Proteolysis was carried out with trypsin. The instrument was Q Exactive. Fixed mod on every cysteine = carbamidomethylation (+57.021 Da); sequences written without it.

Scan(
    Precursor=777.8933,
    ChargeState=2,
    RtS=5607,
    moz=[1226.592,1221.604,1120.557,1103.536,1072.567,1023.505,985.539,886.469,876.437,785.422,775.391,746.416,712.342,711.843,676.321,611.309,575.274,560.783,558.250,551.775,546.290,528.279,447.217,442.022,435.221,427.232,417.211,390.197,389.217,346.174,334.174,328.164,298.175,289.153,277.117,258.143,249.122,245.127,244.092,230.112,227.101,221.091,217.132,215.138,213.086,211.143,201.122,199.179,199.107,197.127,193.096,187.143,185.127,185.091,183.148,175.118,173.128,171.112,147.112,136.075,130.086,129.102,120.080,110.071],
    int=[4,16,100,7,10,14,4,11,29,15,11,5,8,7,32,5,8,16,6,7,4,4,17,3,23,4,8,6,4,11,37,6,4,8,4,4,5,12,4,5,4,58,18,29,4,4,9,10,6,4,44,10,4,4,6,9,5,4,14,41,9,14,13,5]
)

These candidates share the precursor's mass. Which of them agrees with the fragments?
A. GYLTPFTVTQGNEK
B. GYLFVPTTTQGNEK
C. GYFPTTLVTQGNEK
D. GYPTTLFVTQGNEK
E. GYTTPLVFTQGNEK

A, which is GYLTPFTVTQGNEK. Matched b and y ion counts: 15 for A, 9 for B, 7 for C, 7 for D and 6 for E.

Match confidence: 99%
Fragment assignments: 147.11 -> y(1), 390.20 -> y(3), 447.22 -> y(4), 575.27 -> y(5), 676.32 -> y(6), 775.39 -> y(7), 876.44 -> y(8), 1023.51 -> y(9), 1120.56 -> y(10), 560.78 -> y(10)²⁺, 1221.60 -> y(11), 611.31 -> y(11)²⁺, 221.09 -> b(2), 334.17 -> b(3), 435.22 -> b(4), 129.10 -> y(1)-H2O, 130.09 -> y(1)-NH3, 258.14 -> y(2)-H2O, 558.25 -> y(5)-NH3, 1103.54 -> y(10)-NH3, 551.78 -> y(10)-H2O²⁺, 417.21 -> b(4)-H2O, 193.10 -> a(2), 171.11 -> internal TP-CO, 173.13 -> internal TV-CO, 187.14 -> internal LT-CO, 197.13 -> internal LT-H2O, 199.11 -> internal TP, 201.12 -> internal TV, 215.14 -> internal LT, 217.13 -> internal PF-CO, 230.11 -> internal TQ, 244.09 -> internal NE, 245.13 -> internal PF, 249.12 -> internal FT, 328.16 -> internal TPF-H2O, 346.17 -> internal TPF, 546.29 -> internal PFTVT, 120.08 -> imm(F), 136.08 -> imm(Y)